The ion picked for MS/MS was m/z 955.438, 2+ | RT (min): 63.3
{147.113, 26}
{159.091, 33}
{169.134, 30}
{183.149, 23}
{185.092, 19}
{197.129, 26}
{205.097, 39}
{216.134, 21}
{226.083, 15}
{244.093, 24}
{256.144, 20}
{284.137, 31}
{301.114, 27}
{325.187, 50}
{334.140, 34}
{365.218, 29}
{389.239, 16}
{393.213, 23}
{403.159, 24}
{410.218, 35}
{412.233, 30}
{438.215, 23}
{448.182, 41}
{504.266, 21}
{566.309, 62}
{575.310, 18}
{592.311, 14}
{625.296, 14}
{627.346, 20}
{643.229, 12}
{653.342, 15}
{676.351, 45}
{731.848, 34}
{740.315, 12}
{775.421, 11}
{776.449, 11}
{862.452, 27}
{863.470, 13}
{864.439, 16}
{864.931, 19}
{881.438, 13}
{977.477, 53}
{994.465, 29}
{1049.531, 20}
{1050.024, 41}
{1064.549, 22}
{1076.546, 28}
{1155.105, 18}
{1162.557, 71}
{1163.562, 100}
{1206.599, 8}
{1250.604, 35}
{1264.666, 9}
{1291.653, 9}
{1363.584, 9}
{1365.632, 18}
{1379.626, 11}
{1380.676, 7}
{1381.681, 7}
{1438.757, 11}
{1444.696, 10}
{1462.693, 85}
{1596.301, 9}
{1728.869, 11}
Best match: FGENPDSSVDSVTADLEK
Confidence: 99%
Modifications: none
Calculated mass: 1908.8589 Da
Explained intensity: 33%
Bond coverage: 13 of 17
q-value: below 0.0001
From protein: OTU domain-containing protein 6A (Otud6a, Q6IE21)
Location: 66-83
Residues whose order the peaks leave open: F1-G2, T13-A14, L16-E17
Labelled peaks: 1462.693 y14, 977.477 y9, 676.351 y6, 448.182 b4, 205.097 b2, 1250.604 y12, 731.848 y14^2, 334.140 b3, 1076.546 y10, 301.114 internal GEN, 862.452 y8, 147.113 y1, 504.266 y4, 1365.632 y13, 389.239 y3, 775.421 y7
Another precursor seems to contribute: SSKPVQPMSPGPWKPIPSVSPGPWKPAPSMSTASWK, charge 4, m/z 954.49; its peaks: 592.311 y5, 627.346 b6, 994.465 y9, 1162.557 y11

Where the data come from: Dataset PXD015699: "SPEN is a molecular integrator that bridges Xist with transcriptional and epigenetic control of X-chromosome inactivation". The sample under study is from Mus musculus. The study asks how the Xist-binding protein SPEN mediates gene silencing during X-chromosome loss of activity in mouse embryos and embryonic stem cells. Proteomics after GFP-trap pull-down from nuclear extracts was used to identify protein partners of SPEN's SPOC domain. The sample: material: nuclear extract; extract: GFP-trap immunoprecipitate. The proteins underwent trypsin digestion. MS2 spectra: HCD, acquired on Q Exactive HF-X.